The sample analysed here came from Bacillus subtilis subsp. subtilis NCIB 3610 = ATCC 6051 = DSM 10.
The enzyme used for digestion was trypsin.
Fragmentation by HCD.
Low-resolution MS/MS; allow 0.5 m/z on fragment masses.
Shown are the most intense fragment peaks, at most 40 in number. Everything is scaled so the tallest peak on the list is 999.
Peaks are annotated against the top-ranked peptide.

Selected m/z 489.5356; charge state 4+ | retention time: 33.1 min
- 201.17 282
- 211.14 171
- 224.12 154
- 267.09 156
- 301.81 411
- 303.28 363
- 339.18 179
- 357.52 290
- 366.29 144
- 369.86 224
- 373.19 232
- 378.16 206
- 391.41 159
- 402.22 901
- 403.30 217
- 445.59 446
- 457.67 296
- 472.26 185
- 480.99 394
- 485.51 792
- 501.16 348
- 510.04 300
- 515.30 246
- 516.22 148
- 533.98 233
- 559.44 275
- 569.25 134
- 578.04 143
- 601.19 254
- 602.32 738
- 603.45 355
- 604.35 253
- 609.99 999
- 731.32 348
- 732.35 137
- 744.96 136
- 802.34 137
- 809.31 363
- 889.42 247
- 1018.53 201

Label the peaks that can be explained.
301.81 -> y5^2+, 303.28 -> y2, 339.18 -> b3, 366.29 -> y6^2+, 373.19 -> y10^3+, 402.22 -> y3, 403.30 -> y3 13C, 445.59 -> y8^2+, 480.99 -> b13^3+, 510.04 -> y9^2+, 515.30 -> y4, 533.98 -> b9^2+, 559.44 -> y10^2+, 602.32 -> y5, 603.45 -> y5 13C, 609.99 -> y16^3+, 731.32 -> y6, 732.35 -> y6 13C, 744.96 -> y13^2+, 802.34 -> y7, 809.31 -> y14^2+, 889.42 -> y8, 1018.53 -> y9

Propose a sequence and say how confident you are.
KPLKLEEVESAESIVKR (0.99)

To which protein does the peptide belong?
Glutamate synthase [NADPH] large chain (gltA, P39812), residues 847 to 863.

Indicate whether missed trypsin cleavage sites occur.
Missed sites: 2, after K4 and K16.